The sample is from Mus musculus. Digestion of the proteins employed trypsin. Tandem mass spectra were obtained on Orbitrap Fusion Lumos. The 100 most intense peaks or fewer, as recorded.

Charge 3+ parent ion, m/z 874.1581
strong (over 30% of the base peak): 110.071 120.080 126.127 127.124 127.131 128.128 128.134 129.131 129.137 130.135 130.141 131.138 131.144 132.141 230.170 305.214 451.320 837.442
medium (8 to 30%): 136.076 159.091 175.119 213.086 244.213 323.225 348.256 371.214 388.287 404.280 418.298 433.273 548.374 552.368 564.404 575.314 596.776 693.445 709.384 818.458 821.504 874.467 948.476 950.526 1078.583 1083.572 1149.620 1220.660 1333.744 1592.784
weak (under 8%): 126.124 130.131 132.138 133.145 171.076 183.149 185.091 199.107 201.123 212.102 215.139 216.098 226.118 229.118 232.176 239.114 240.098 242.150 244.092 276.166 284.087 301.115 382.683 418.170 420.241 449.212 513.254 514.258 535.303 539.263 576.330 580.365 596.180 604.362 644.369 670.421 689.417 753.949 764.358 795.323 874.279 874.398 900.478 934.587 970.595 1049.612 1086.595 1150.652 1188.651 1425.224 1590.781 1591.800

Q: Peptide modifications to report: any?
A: Yes. The peptide carries the following: a TMTpro tag on the N-terminus and a TMTpro tag on K18.

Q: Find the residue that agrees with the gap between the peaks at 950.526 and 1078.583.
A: The distance between the peaks is 128.057, which fits the residue mass of glutamine (Q), 128.059.

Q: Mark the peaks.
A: 132.141 [reporter ion]; 129.131 [reporter ion]; 131.138 [reporter ion]; 128.134 [reporter ion]; 130.141 [reporter ion]; 130.135 [reporter ion]; 131.144 [reporter ion]; 129.137 [reporter ion]; 128.128 [reporter ion]; 126.127 [reporter ion]; 127.131 [reporter ion]; 451.320 [y1]; 127.124 [reporter ion]; 110.071 [immonium H]; 837.442 [b4]; 305.214 [cleaved tag]; 120.080 [immonium F]; 950.526 [b5]; 1220.660 [b8]; 709.384 [b3]; 433.273 [b1]; 1149.620 [b7]; 821.504 [y5]; 693.445 [y3]; 1078.583 [b6]; 1333.744 [b9]; 242.150 [int. LGA]; 1150.652 [y8]; 133.145 [reporter ion]; 934.587 [y6]; 580.365 [y2]; 130.131 [reporter ion]; 132.138 [reporter ion]; 1049.612 [y7]; 126.124 [reporter ion]; 644.369 [y9^2]; 900.478 [b13^2]

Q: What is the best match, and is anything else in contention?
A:
  (+304.21)-QFEQLQAAIHTDLGALEK(+304.21) (prob. 99%)

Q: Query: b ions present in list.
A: b1, b3, b4, b5, b6, b7, b8, b9 and b13.

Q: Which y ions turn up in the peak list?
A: y1, y2, y3, y5, y6, y7, y8 and y9.

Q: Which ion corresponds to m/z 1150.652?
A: The identity of the m/z 1150.652 peak is y8: the last 8 residues (TDLGALEK), charge 1+.